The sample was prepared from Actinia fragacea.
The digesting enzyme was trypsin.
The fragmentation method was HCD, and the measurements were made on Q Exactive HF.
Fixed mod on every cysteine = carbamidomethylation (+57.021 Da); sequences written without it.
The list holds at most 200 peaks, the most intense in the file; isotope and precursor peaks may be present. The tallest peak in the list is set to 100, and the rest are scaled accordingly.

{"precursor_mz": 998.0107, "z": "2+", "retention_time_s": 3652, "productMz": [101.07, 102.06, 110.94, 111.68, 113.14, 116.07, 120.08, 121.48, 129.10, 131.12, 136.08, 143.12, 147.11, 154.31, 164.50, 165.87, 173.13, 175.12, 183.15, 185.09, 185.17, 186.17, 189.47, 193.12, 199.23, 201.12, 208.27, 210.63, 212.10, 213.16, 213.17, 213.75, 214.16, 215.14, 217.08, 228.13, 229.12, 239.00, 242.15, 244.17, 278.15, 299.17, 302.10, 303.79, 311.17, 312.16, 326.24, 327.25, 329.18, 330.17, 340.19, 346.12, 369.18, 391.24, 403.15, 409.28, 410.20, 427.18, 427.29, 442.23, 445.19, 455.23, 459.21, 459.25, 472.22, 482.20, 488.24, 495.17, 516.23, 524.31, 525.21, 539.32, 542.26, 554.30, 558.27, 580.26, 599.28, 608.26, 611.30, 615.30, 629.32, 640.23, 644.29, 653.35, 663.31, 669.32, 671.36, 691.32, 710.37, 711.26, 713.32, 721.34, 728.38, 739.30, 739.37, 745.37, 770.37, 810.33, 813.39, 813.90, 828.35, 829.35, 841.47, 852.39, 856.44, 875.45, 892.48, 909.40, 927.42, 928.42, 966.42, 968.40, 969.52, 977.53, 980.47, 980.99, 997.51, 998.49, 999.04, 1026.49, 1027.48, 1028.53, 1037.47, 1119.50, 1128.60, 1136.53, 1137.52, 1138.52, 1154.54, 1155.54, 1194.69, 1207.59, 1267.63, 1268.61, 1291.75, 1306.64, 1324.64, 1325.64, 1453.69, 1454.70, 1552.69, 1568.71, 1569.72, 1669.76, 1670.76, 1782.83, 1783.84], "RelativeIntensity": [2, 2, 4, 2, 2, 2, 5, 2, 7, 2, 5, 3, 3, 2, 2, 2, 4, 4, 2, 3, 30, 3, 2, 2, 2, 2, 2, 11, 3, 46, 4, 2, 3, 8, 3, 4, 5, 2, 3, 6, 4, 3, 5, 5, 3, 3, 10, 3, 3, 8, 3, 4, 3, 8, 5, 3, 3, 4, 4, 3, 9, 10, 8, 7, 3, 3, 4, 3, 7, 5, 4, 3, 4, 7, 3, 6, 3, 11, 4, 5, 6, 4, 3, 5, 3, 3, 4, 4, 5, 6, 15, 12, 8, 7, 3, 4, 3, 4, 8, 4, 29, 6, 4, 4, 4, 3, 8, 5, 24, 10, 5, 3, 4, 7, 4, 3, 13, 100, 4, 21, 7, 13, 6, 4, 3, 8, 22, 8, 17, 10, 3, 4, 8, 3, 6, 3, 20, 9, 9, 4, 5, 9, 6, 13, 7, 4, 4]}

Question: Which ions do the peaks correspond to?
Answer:
455.23,y4
542.26,y5
599.28,y6
713.32,y7
828.35,y8
927.42,y9
1026.49,y10
1154.54,y11
1267.63,y12
1324.64,y13
1453.69,y14
1568.71,y15
1669.76,y16
1782.83,y17
213.16,b2
326.24,b3
427.29,b4
671.36,b6
728.38,b7
841.47,b8
969.52,b9
810.33,y8-H2O
909.40,y9-H2O
1136.53,y11-H2O
1137.52,y11-NH3
1306.64,y13-H2O
409.28,b4-H2O
524.31,b5-H2O
653.35,b6-H2O
710.37,b7-H2O
185.17,a2
215.14,int LT
217.08,int TD
228.13,int QV
242.15,int IQ
299.17,int GIQ
302.10,int DEG
312.16,int LTD-H2O
330.17,int LTD
346.12,int TDE
403.15,int TDEG
459.21,int LTDE
101.07,immonium Q
102.06,immonium E
186.17,a2 isotope
214.16,b2 isotope
327.25,b3 isotope
829.35,y8 isotope
928.42,y9 isotope
1027.48,y10 isotope
1138.52,y11-NH3 isotope
1155.54,y11 isotope
1325.64,y13 isotope
1454.70,y14 isotope
1569.72,y15 isotope
1670.76,y16 isotope
1783.84,y17 isotope

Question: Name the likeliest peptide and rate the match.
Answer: LVLTDEGIQVVDNGSHEAV [99%]

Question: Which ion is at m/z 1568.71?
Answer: The m/z 1568.71 peak is y15, meaning the last 15 residues (DEGIQVVDNGSHEAV), charge 1+.